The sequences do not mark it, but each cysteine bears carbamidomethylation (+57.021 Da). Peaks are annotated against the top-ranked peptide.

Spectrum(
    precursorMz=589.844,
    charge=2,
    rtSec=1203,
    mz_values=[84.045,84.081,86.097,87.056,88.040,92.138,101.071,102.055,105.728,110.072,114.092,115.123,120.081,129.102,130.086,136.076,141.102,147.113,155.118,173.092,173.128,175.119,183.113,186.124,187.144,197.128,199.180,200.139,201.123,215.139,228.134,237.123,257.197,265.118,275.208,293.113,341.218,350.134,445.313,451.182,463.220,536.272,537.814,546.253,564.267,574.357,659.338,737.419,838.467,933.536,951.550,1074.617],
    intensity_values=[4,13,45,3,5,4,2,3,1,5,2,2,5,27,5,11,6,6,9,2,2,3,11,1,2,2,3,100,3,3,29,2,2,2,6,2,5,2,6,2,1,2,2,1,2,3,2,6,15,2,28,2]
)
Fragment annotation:
ion	m/z
y1	147.11
y2	275.21
y4	445.31
y5	574.36
y6	737.42
y7	838.47
y8	951.55
b2	228.13
b3	341.22
y1-H2O	129.10
y1-NH3	130.09
y2-H2O	257.20
y8-H2O	933.54
a1	87.06
a2	200.14
int LT-CO	187.14
int LT-H2O	197.13
int LT	215.14
int TY-CO	237.12
int TY	265.12
int YE	293.11
int YEG	350.13
int TYEG	451.18
int YEGL	463.22
E-H2O immonium	84.05
K-NH3 immonium	84.08
L/I immonium	86.10
E immonium	102.06
Y immonium	136.08
Top hit: NILTYEGLKK (99%)
PTMs: none
Formula: C54H91N13O16
Calculated monoisotopic mass: 1177.6707 Da
Share of listed intensity explained: 82%
From protein: Transcription elongation factor GreA (greA, C7G5P5)
Location: 5-14
Protein's organism: Roseburia intestinalis

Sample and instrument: Sample source (organism): Roseburia intestinalis L1-82. Sample details: strain: L1-82; genome: PRJNA30005; medium: YCFA with 0.5% acetylated galactoglucomannan; time: mid-exponential phase. enzyme=trypsin. Setup: Q Exactive, HCD.